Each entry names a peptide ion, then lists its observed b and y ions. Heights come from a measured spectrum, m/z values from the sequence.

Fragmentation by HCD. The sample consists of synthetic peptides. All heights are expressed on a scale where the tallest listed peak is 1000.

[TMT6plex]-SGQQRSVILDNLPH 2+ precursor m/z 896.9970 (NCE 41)
156.077 1000 "y1"
253.130 650 "y2"
317.202 60 "b1"
366.214 20 "y3"
374.224 20 "b2"
486.775 80 "b7²⁺"
502.282 80 "b3"
543.317 100 "b8²⁺"
599.859 60 "b9²⁺"
630.341 80 "b4"
657.372 690 "b10²⁺"
714.394 340 "b11²⁺"
786.442 50 "b5"
873.474 30 "b6"
1085.626 40 "b8"
1198.711 20 "b9"
1313.737 370 "b10"
1427.780 90 "b11"

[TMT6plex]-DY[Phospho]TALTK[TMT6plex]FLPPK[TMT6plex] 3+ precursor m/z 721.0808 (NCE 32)
285.694 70 "y3²⁺"
345.197 40 "b1"
376.276 340 "y1"
473.328 150 "y2"
570.381 920 "y3"
588.227 20 "b2"
594.399 70 "y6²⁺"
644.923 90 "y7²⁺"
666.354 150 "b7²⁺"
683.465 140 "y4"
701.465 50 "y8²⁺"
736.984 30 "y9²⁺"
739.888 360 "b8²⁺"
760.312 30 "b4"
796.430 1000 "b9²⁺"
830.534 60 "y5"
844.957 30 "b10²⁺"
873.396 70 "b5"
909.023 40 "y11²⁺"
1591.854 30 "b9"

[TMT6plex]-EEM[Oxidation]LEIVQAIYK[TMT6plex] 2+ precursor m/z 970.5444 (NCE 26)
359.213 250 "b1"
376.276 660 "y1"
488.255 360 "b2"
539.339 1000 "y2"
635.291 210 "b3"
652.423 390 "y3"
723.460 450 "y4"
748.375 190 "b4"
851.519 580 "y5"
877.417 460 "b5"
950.587 680 "y6"
990.502 470 "b6"
1063.671 410 "y7"
1089.570 500 "b7"
1192.714 330 "y8"
1217.629 270 "b8"
1288.666 360 "b9"
1305.798 160 "y9"
1401.750 440 "b10"
1452.833 160 "y10"
1564.813 230 "b11"
1581.876 100 "y11"

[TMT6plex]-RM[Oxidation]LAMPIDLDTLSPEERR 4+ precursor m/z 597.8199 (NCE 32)
166.114 348 "y2²⁺"
175.119 174 "y1"
230.635 130 "y3²⁺"
331.220 43 "y2"
343.683 217 "y5²⁺"
359.218 43 "b4²⁺"
387.199 130 "y6²⁺"
424.738 174 "b5²⁺"
494.265 1000 "y8²⁺"
514.270 130 "y13³⁺"
529.806 43 "b7²⁺"
551.778 87 "y9²⁺"
587.320 391 "b8²⁺"
608.320 435 "y10²⁺"
643.862 87 "b9²⁺"
665.833 217 "y11²⁺"
686.358 174 "y5"
701.375 565 "b10²⁺"
722.376 87 "y12²⁺"
751.899 217 "b11²⁺"
770.902 478 "y13²⁺"
773.390 87 "y6"
808.441 43 "b12²⁺"
836.422 87 "y14²⁺"
848.468 87 "b5"
871.941 43 "y15²⁺"
928.483 43 "y16²⁺"
1029.526 87 "b16²⁺"

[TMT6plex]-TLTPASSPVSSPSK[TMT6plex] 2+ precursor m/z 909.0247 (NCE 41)
331.218 1000 "b1"
376.276 400 "y1"
444.302 820 "b2"
463.308 90 "y2"
545.350 710 "b3"
560.361 860 "y3"
642.402 20 "b4"
647.393 320 "y4"
713.440 140 "b5"
734.425 330 "y5"
800.472 120 "b6"
833.493 40 "y6"
887.504 110 "b7"
930.546 280 "y7"
1017.578 60 "y8"
1083.625 30 "b9"
1104.610 50 "y9"
1170.657 20 "b10"
1175.647 20 "y10"
1257.689 10 "b11"
1272.700 80 "y11"
1373.747 10 "y12"

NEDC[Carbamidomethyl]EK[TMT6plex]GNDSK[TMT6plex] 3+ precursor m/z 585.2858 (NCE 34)
244.093 320 "b2"
359.120 140 "b3"
376.276 320 "y1"
463.308 810 "y2"
553.832 680 "y6²⁺"
578.335 490 "y3"
618.353 320 "y7²⁺"
692.378 210 "y4"
698.369 640 "y8²⁺"
749.399 500 "y5"
755.882 1000 "y9²⁺"
820.404 190 "y10²⁺"

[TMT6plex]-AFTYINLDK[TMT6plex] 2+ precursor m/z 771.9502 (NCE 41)
301.207 810 "b1"
376.276 1000 "y1"
448.276 470 "b2"
491.303 280 "y2"
549.323 670 "b3"
604.387 190 "y3"
712.387 650 "b4"
718.430 380 "y4"
825.471 240 "b5"
831.514 190 "y5"
939.514 280 "b6"
994.577 150 "y6"
1052.598 80 "b7"
1095.625 120 "y7"
1167.625 130 "b8"
1242.693 100 "y8"

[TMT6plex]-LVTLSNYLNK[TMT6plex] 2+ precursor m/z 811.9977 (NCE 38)
343.254 1000 "b1"
376.276 394 "y1"
442.323 596 "b2"
490.319 424 "y2"
543.370 535 "b3"
603.403 283 "y3"
656.454 242 "b4"
743.486 172 "b5"
766.466 182 "y4"
857.529 232 "b6"
880.509 151 "y5"
967.541 263 "y6"
1020.593 172 "b7"
1080.625 121 "y7"
1133.677 71 "b8"
1181.673 212 "y8"
1247.720 40 "b9"
1280.741 121 "y9"

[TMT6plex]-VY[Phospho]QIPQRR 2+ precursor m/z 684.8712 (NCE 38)
175.119 1000 "y1"
278.669 10 "y4²⁺"
329.239 240 "b1"
331.220 30 "y2"
399.241 20 "y6²⁺"
520.755 20 "y7²⁺"
556.331 270 "y4"
572.268 90 "b2"
597.815 170 "b7²⁺"
669.415 40 "y5"
700.327 320 "b3"
797.474 20 "y6"
813.411 430 "b4"
1038.522 60 "b6"
1040.504 80 "y7"
1194.623 170 "b7"

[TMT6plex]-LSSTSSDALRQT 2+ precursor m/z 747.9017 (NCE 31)
343.254 571 "b1"
430.286 143 "b2"
588.346 1000 "y5"
624.343 714 "b10²⁺"
688.373 428 "b11²⁺"
907.457 714 "b7"
978.494 286 "b8"
1152.549 286 "y11"

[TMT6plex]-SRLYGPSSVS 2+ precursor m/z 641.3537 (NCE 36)
106.050 20 "y1"
205.118 80 "y2"
403.740 50 "b5²⁺"
452.266 110 "b6²⁺"
473.303 70 "b2"
476.235 40 "y5"
495.782 260 "b7²⁺"
533.257 30 "y6"
539.298 1000 "b8²⁺"
586.387 40 "b3"
588.832 400 "b9²⁺"
696.320 20 "y7"
749.451 60 "b4"
806.472 110 "b5"
965.505 40 "y9"
990.557 100 "b7"
1077.589 290 "b8"